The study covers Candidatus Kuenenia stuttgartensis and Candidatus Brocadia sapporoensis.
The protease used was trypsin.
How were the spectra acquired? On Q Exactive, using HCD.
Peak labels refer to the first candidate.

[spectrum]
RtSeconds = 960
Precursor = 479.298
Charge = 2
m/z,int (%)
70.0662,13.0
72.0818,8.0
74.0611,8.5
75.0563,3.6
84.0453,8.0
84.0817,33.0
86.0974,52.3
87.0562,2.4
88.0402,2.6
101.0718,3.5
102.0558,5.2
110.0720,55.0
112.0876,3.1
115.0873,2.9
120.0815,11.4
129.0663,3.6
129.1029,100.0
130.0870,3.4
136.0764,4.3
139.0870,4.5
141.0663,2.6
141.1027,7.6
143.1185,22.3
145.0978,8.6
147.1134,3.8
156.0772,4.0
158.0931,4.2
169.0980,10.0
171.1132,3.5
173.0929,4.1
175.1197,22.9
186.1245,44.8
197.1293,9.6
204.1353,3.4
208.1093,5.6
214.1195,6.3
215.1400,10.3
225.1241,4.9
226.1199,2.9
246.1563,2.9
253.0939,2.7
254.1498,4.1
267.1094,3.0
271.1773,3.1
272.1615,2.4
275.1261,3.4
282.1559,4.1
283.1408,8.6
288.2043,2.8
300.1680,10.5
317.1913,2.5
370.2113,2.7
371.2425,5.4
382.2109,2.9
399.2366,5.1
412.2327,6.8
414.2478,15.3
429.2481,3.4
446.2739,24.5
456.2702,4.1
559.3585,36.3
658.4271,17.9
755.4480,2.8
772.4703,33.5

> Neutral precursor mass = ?
Using (m/z − 1.00728) × 2, the mass is 956.581 Da.

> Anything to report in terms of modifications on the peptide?
No modifications to list.

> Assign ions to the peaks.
[(86.0974, "L/I immonium"), (186.1245, "b2"), (559.3585, "y5"), (772.4703, "y7"), (84.0817, "K-NH3 immonium"), (446.2739, "y4"), (175.1197, "y1"), (143.1185, "int. IG-CO"), (658.4271, "y6"), (300.1680, "b3"), (215.1400, "int. TI"), (169.0980, "b2-NH3"), (197.1293, "int. TI-H2O"), (283.1408, "b3-NH3"), (74.0611, "T immonium"), (72.0818, "V immonium"), (214.1195, "int. NV"), (371.2425, "y3-H2O"), (399.2366, "b4"), (158.0931, "y1-NH3"), (282.1559, "b3-H2O"), (254.1498, "int. IGT-H2O"), (171.1132, "int. IG"), (429.2481, "y4-NH3"), (112.0876, "R-NH3 immonium"), (271.1773, "y2-NH3"), (382.2109, "b4-NH3"), (288.2043, "y2"), (755.4480, "y7-NH3"), (272.1615, "int. IGT"), (87.0562, "N immonium")]

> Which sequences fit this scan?
GKNVIGTIR, 0.99

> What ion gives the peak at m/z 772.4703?
At m/z 772.4703 the ion is y7, which denotes the last 7 residues (NVIGTIR), charge 1+.

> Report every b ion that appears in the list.
b2, b3 and b4.

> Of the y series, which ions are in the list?
y1, y2, y4, y5, y6 and y7.

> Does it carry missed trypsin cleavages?
1 missed: after K2.